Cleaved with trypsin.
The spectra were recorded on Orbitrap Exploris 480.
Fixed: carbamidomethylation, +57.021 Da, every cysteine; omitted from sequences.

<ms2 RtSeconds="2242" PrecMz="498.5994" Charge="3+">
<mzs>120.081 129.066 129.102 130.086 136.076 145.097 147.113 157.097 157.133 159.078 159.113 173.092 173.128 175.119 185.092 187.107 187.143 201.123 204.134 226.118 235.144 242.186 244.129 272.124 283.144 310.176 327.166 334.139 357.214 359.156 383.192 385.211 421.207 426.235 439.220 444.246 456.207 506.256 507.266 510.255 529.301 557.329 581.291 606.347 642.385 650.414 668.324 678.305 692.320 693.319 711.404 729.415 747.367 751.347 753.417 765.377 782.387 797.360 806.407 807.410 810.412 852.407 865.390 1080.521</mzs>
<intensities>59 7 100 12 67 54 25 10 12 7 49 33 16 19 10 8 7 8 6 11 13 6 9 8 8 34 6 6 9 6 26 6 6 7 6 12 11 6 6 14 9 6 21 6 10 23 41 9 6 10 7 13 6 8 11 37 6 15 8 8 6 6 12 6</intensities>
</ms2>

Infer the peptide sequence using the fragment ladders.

The precursor, m/z 498.5994 with charge state 3+, has neutral mass 1492.776 Da.

With water plus a proton (19.018) as the starting point, the y ladder from the C-terminus reads:
y1 147.113: +128.095 = K
y2 310.176: +163.063 = Y
y3 439.220: +129.044 = E
y4 510.255: +71.035 = A
y5 581.291: +71.036 = A
y6 668.324: +87.033 = S
y7 765.377: +97.053 = P
y8 852.407: +87.030 = S
y10 1080.521: +228.114 = a gap that could be D + L/I, or E + V
Remaining mass between the last y ion and MH+: 413.26 = residues left unassigned

b series read N-terminus first; origin at a proton (1.007):
b2 173.092: +172.085 = a gap that could be A + T
b(n) 529.301: +356.209 = residues left unassigned
b(n) 642.385: +113.084 = L/I
b(n) 729.415: +87.030 = S

Between the cleavages of b 173.092 and y 1080.521, by the precursor mass: 241.18 = a gap that could be K + L/I
Between the cleavages of b 529.301 and y 1080.521, by the precursor mass: 115.03 = D

Combined: [172.085][241.18]DLSPSAAEYK. These steps give only the mass of each gap. Mass does not tell L from I, so L stands for either.

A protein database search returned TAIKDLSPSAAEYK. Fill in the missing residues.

TA weighs 172.085, for the gap of 172.085.
IK weighs 241.179, for the gap of 241.18.
Total: 1492.777 Da calculated, 1492.776 Da from the precursor.

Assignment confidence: almost certain
Identified fragments:
  129.10 y1-H2O
  130.09 y1-NH3
  136.08 Imm-Y
  145.10 a2
  147.11 y1
  157.10 internal SP-CO
  159.08 internal SA
  173.09 b2
  173.13 internal LS-CO
  185.09 internal SP
  201.12 internal LS
  242.19 internal IK
  244.13 internal KD
  272.12 internal SPS
  310.18 y2
  327.17 internal PSAA
  357.21 internal IKD
  359.16 internal SAAE
  383.19 y7^2+
  385.21 internal LSPS
  421.21 y3-H2O
  439.22 y3
  444.25 internal KDLS
  456.21 internal PSAAE
  510.26 y4
  529.30 b5
  581.29 y5
  642.39 b6
  668.32 y6
  711.40 b7-H2O
  729.42 b7
  747.37 y7-H2O
  765.38 y7
  852.41 y8
  1080.52 y10